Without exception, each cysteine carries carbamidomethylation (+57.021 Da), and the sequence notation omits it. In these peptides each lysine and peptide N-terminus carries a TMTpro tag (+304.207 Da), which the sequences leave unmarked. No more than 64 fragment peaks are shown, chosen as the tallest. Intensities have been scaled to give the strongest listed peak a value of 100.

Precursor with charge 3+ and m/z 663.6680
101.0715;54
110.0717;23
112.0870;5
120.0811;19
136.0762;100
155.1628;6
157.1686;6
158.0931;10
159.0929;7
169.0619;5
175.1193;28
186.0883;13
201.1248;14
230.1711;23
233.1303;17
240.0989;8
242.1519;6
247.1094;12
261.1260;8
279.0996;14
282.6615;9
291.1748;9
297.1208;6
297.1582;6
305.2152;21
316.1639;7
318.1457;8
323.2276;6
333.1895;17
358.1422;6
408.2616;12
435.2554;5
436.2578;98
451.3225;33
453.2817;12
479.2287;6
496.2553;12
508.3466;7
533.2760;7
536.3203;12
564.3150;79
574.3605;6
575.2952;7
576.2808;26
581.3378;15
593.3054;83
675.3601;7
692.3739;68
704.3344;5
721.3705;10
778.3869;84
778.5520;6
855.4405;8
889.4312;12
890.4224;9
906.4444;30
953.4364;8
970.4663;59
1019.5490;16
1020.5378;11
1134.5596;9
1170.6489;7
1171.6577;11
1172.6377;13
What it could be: {"MQQYDLQGQPYGTR": "very high"}
Chemical formula: C80[13C]7H134N22[15N]2O27S
Theoretical neutral mass: 1987.9747 Da
Explained intensity: 74%
Bond coverage: 12 of 13
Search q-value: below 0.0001
Protein match: BOS complex subunit NCLN (Ncln, Q8VCM8)
Neutral mass: 1987.982 Da
Order not fixed by the main ion series: G12-T13
Annotation:
175.12: y1
333.19: y3
496.26: y4
593.31: y5
297.16: y5²⁺
721.37: y6
778.39: y7
906.44: y8
1134.56: y10
436.26: b1
564.32: b2
692.37: b3
855.44: b4
970.47: b5
158.09: y1-NH3
316.16: y3-NH3
479.23: y4-NH3
575.30: y5-H2O
576.28: y5-NH3
704.33: y6-NH3
889.43: y8-NH3
953.44: b5-NH3
408.26: a1
536.32: a2
186.09: internal QG
233.13: internal PY-CO
242.15: internal LQ
261.13: internal PY
279.10: internal YD
318.15: internal PYG
101.07: Q immonium
112.09: R-NH3 immonium
136.08: Y immonium
305.22: tag ion

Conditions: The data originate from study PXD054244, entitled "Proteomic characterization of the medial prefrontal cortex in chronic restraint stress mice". organism=Mus musculus. Recorded for this sample: material: medial prefrontal cortex. Protein digestion was performed with trypsin. The instrument in this experiment was Orbitrap Fusion Lumos.